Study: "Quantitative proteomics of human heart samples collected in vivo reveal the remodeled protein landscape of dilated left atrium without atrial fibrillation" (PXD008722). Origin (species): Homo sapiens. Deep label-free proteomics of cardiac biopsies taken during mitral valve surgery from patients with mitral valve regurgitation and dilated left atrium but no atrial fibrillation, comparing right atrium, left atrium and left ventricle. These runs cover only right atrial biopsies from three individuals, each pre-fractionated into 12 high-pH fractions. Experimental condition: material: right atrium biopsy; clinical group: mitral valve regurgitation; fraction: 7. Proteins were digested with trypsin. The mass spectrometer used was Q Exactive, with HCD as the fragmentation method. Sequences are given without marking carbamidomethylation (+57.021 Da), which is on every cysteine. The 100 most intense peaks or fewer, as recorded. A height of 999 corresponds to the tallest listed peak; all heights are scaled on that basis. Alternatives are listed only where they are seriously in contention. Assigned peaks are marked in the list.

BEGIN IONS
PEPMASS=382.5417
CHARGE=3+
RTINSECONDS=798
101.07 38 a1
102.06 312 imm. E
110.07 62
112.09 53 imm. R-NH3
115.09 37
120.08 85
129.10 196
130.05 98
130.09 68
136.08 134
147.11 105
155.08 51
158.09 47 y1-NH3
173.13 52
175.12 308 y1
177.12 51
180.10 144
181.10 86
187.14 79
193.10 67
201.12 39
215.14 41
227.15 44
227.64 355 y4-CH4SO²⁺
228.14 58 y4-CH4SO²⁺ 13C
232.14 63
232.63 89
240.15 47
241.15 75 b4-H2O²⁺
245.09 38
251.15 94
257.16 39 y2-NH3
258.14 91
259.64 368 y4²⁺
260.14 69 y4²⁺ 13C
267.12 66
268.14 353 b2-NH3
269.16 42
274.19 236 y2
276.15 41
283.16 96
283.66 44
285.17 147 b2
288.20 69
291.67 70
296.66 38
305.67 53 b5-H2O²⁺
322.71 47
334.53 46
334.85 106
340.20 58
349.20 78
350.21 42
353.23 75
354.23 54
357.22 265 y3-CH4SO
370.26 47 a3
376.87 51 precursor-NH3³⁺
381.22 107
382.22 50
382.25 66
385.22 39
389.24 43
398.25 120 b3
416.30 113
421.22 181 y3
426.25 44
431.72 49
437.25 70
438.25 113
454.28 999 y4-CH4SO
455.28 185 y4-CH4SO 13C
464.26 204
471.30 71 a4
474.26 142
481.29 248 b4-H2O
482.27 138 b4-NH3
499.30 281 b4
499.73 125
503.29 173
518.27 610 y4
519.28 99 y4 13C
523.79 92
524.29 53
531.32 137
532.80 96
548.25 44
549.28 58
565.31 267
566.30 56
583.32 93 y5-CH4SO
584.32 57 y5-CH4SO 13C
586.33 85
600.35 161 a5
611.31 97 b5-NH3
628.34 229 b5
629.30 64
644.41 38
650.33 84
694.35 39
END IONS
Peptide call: QRLTEPM(+15.99)VR
ID confidence: secure
Mods: oxidation on M7 | Monoisotopic mass: 1144.6023 Da | Matched intensity: 55% | Backbone bonds with an ion: 7 of 8 | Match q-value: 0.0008 | Protein: NADH-ubiquinone oxidoreductase 75 kDa subunit, mitochondrial (NDUFS1, P28331) | Organism: Homo sapiens | Precursor neutral mass: 1144.603 Da